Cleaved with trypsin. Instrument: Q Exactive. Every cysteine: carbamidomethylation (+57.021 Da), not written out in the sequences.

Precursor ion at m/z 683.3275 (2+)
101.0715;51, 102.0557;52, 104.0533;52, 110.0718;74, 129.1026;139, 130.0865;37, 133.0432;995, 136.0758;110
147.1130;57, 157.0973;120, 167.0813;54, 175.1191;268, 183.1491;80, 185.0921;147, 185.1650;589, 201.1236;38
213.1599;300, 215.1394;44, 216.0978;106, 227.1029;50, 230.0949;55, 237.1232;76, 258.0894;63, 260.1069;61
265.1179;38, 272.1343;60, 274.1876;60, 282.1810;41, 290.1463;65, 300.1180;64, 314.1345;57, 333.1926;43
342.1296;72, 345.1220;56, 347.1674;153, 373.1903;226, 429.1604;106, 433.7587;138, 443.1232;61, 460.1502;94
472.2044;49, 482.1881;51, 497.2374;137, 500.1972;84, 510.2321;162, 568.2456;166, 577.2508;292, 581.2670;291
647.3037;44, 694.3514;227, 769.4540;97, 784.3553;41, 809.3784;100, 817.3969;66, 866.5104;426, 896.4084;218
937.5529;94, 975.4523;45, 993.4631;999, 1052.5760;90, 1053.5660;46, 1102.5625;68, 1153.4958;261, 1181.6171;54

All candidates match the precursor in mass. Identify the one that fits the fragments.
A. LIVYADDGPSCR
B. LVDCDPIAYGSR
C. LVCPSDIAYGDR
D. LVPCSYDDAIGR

The answer is C, LVCPSDIAYGDR.

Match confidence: 99%
Fragment ions:
mz,ion
133.0432,Imm-C(cam)
136.0758,Imm-Y
157.0973,int. PS-CO
167.0813,int. PS-H2O
175.1191,y1
185.0921,int. PS
185.1650,a2
213.1599,b2
230.0949,int. CP-CO
258.0894,int. CP
260.1069,int. VC
272.1343,y2-H2O
290.1463,y2
300.1180,int. PSD
345.1220,int. CPS
347.1674,y3
373.1903,b3
460.1502,int. CPSD
497.2374,y9^2
510.2321,y4
568.2456,y10-H2O^2
577.2508,y10^2
581.2670,y5
647.3037,int. PSDIAY
694.3514,y6
809.3784,y7
896.4084,y8
975.4523,y9-H2O
993.4631,y9
1153.4958,y10